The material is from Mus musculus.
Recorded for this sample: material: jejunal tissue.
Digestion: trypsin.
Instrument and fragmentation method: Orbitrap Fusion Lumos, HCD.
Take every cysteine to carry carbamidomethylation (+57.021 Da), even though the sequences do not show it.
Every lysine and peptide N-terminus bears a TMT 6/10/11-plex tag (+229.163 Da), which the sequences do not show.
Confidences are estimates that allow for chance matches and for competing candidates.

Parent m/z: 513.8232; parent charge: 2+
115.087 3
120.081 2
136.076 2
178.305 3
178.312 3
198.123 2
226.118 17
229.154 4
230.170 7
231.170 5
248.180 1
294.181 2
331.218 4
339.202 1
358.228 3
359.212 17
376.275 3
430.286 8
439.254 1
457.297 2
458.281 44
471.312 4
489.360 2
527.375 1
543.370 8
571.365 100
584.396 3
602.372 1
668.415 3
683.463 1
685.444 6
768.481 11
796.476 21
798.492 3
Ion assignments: y2 +LV 231.170, b1 +E 359.212, b2 +V 458.281, b3 +L 571.365, b4 +P 668.415, b5 +Q 796.476, y4-17 439.254, a1 331.218, a2 430.286, a3 543.370, a5 768.481, int PQ-28 198.123, int PQ 226.118, int LPQ 339.202, cleaved tag 230.170
Candidate: EVLPQLV
Assignment confidence: very likely
Not ruled out: none
Share of listed intensity explained: 83%
Cleavages seen: 5 of 6
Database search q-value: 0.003
Taxon: Mus musculus
Order taken from the database: L6-V7